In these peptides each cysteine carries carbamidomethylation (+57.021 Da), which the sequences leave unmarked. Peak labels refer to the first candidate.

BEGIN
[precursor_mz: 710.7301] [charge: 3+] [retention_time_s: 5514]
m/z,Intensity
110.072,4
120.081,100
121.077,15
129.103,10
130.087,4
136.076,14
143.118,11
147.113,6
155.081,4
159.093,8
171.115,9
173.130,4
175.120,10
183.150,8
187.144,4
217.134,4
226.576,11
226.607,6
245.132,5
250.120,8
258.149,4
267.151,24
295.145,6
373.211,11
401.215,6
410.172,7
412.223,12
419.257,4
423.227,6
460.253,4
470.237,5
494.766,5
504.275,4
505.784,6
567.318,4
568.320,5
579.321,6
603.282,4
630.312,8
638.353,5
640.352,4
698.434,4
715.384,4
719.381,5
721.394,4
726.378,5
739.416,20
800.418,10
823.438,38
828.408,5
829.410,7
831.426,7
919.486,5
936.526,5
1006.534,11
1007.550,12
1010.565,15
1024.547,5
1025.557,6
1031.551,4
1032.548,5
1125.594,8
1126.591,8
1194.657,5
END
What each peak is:
mz,ion
147.113,y1 +K
423.227,y3 +FE
579.321,y5 +GV
726.378,y6 +F
823.438,y7 +P
412.223,y7++
936.526,y8 +L
1007.550,y9 +A
504.275,y9++
470.237,b4
739.416,b7 +VGI
1024.547,b10 +PTS
1194.657,b12 +VA
129.103,y1-H2O
130.087,y1-NH3
258.149,y2-H2O
460.253,y8-NH3++
721.394,b7-H2O
919.486,b9-H2O
1006.534,b10-H2O
143.118,int. GI-CO
171.115,int. GI
217.134,int. PF-CO
245.132,int. PF
640.352,int. PSWVGI
120.081,immonium F
159.093,immonium W
1025.557,b10 M+1
Leading candidate: VPSWVGIPTSVALPFGVFEK
Reliability: firm, 99%
Mods: none
Molecular formula: C104H156N22O26
Theoretical neutral mass: 2129.1561 Da
Precursor error: +5.8 ppm
Share of listed intensity explained: 55%
Observed mass: 2129.168 Da
Residues whose order the peaks leave open: V1-W4, V5-I7, P8-S10, G16-V17, F18-E19
Probably mixed in: FFDPLGLAADPEK (2+), giving b2 295.145, y3 373.211, b3 410.172, y6 630.312, y8 800.418

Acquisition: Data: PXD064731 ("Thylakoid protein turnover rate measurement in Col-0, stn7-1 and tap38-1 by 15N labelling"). Source species: Arabidopsis thaliana. Experimental condition: strain: Col-0; genotype: wild type; treatment: 15N metabolic labelling. Digestion: trypsin. Instrument: Orbitrap Exploris 240 (fragmentation by HCD).